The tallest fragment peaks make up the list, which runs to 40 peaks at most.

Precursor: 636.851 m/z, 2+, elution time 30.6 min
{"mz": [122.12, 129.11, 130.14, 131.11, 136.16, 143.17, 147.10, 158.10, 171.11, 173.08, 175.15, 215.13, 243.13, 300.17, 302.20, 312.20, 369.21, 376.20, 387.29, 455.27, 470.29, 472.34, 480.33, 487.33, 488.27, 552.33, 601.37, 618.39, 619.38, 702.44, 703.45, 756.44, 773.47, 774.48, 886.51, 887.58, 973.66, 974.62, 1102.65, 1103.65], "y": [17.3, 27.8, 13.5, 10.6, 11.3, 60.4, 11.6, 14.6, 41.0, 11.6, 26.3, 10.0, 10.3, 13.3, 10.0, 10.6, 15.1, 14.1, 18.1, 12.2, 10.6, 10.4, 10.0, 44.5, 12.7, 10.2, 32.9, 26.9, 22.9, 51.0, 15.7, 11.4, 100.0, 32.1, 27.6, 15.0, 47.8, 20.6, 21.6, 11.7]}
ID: GLESLATNPSKR
Estimated confidence: firm
Chemical formula: C53H93N17O19
Calculated mass: 1271.6834 Da
Cleavages seen: 8 of 11
Observed mass: 1271.687 Da
Interpreted peaks: 143.17 a(2)+ | 158.10 y(1)-NH3+ | 171.11 b(2)+ | 175.15 y(1)+ | 300.17 b(3)+ | 369.21 b(4)-H2O+ | 387.29 b(4)+ or y(7)++ | 470.29 y(4)-NH3+ | 472.34 a(5)+ | 487.33 y(4)+ | 488.27 y(4)+ isotope | 601.37 y(5)+ | 702.44 y(6)+ | 703.45 y(6)+ isotope | 756.44 y(7)-NH3+ | 773.47 y(7)+ | 774.48 y(7)+ isotope | 886.51 y(8)+ | 887.58 y(8)+ isotope | 973.66 y(9)+ | 974.62 y(9)+ isotope | 1102.65 y(10)+ | 1103.65 y(10)+ isotope

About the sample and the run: Origin (species): Trypanosoma brucei. Conditions of this sample: strain: procyclic form 29-13; material: mitochondrial extract; extract: streptavidin pulldown of biotinylated proteins; genotype: RESC8-TurboID, RESC14 RNAi. Digestion protease: trypsin. Instrument: Orbitrap Fusion Lumos (fragmentation by HCD). MS2 resolution: low (0.5 m/z tolerance).